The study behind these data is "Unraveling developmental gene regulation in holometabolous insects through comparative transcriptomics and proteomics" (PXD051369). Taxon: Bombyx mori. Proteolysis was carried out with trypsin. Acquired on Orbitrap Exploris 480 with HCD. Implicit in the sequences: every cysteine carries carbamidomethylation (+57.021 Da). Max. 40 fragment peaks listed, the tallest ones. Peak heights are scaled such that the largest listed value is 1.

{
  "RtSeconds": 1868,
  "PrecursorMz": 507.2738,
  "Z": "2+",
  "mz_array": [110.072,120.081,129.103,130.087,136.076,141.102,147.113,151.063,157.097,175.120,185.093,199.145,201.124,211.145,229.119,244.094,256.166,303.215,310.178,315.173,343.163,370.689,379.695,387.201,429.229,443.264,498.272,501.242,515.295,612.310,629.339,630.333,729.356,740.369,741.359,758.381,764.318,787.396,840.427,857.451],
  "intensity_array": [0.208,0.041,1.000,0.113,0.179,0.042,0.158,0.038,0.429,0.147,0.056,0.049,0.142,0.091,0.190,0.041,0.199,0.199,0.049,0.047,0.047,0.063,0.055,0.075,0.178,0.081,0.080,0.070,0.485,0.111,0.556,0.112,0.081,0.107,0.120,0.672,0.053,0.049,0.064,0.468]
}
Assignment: GVVENPDRK [99%]
Modified residues: none; Mass error: +2.8 ppm; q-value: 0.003; Taxon: Bombyx mori; Cleavage: one end was not made by the enzyme; Residues the ladder does not order: G1-V2, P6-D7
Fragment assignments:
y1: 147.11
y2: 303.22
y4: 515.30
y5: 629.34
y5^2+: 315.17
y6: 758.38
y6^2+: 379.70
y7: 857.45
y7^2+: 429.23
b2: 157.10
b3: 256.17
y1-NH3: 130.09
y5-NH3: 612.31
y6-H2O: 740.37
y6-NH3: 741.36
y6-H2O^2+: 370.69
y7-NH3: 840.43
a2: 129.10
parent-H2O^2+: 498.27
int. VV: 199.15
int. VE-CO: 201.12
int. VE: 229.12
int. EN: 244.09
int. VEN: 343.16